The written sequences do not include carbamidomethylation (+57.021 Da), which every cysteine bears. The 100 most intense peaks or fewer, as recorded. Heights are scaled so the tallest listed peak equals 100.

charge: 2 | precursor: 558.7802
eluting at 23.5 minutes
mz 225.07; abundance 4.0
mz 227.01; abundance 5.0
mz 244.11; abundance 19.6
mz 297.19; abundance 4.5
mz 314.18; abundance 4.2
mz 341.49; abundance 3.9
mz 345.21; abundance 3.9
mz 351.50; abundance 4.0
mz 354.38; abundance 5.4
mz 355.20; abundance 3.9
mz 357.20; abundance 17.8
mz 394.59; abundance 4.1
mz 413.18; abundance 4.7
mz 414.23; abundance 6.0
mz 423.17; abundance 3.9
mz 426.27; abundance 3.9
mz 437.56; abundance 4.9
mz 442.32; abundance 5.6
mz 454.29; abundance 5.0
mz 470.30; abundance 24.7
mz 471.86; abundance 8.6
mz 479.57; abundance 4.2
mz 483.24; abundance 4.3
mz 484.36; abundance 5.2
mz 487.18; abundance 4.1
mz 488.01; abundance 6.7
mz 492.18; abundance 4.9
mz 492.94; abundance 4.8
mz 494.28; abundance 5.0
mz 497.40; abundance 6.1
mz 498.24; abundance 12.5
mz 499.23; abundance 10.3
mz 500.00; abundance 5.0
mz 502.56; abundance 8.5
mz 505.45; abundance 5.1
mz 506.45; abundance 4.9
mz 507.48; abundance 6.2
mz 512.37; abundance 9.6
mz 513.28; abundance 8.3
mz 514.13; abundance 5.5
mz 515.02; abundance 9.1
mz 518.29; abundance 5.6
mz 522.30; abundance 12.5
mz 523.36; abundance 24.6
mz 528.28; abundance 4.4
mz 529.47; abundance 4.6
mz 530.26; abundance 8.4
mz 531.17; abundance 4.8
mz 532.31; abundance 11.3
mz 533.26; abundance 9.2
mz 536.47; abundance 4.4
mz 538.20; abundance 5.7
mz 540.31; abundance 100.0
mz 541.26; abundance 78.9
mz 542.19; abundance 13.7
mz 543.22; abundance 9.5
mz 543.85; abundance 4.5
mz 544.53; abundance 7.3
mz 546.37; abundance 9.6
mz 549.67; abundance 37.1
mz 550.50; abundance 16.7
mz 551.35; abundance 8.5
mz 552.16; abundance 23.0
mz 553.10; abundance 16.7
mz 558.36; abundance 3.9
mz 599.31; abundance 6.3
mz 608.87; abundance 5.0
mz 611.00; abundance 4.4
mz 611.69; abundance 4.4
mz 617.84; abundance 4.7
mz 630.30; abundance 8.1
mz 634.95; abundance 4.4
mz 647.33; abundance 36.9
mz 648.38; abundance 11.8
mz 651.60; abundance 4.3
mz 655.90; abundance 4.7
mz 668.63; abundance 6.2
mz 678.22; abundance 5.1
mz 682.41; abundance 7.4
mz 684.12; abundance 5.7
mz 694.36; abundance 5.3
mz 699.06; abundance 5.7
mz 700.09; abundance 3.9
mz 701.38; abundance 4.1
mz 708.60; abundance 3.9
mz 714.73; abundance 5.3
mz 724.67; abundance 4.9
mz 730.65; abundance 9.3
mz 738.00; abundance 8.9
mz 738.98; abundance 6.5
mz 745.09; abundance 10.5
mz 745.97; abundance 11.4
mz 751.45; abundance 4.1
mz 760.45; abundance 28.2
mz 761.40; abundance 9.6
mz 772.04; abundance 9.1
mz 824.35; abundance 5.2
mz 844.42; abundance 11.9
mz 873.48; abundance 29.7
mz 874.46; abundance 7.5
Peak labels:
ion	m/z
b2-NH3	227.01
b2	244.11
b3	357.20
b4	470.30
y4	518.29
prec-H2O(2+)	549.67
b5	599.31
y5-NH3	630.30
y5	647.33
y5 M+1	648.38
y6	760.45
y6 M+1	761.40
y7	873.48
y7 M+1	874.46
Top candidate: DQLIEDVER 99%
Molecular formula: C46H77N13O19
Calculated monoisotopic mass: 1115.5459 Da
Error: -0.0 ppm
Bonds covered: 4 of 8
Organism: Equus caballus
Neutral mass: 1115.546 Da
Residues whose order the peaks leave open: D1-Q2, D6-R9

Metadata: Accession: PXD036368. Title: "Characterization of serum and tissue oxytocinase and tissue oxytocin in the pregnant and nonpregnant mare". The sample analysed here came from Equus caballus. The protein sample was treated with trypsin for digestion. Mass spectrometer used: Orbitrap Fusion. Low-resolution MS/MS; allow 0.5 m/z on fragment masses.